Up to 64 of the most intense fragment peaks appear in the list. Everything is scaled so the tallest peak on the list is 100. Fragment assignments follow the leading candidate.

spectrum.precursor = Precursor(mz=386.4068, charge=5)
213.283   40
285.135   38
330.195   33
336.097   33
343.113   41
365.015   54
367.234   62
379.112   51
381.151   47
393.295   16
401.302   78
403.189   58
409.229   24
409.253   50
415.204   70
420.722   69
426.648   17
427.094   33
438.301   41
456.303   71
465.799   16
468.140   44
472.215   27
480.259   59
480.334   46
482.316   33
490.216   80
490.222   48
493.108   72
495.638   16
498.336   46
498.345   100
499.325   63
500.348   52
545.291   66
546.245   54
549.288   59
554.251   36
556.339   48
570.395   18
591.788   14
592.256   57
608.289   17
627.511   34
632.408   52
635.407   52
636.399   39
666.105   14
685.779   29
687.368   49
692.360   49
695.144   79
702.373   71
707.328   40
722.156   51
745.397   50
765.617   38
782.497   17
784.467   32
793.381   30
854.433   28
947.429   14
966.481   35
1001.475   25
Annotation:
ion	m/z
b3	403.19
b4-H2O	472.22
y4-H2O	480.33
b4	490.22
y4	498.34
y9^2	545.29
y5	635.41
b6	702.37
b12-NH3^2	707.33
Peptide matches:
#1 HHQSVLHSGYFHPLLR [highly likely, 90%]
Elemental formula: C89H130N28O21 | Calculated mass: 1926.9965 Da | Precursor error: +0.6 ppm | Matched intensity: 17% | Backbone bonds with an ion: 6 of 15 | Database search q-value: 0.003 | From protein: Delta-aminolevulinic acid dehydratase (Alad, P10518) | Taxon: Mus musculus

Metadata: Sampled organism(s): Mus musculus. No protease was added before measurement. Spectra were acquired on timsTOF HT.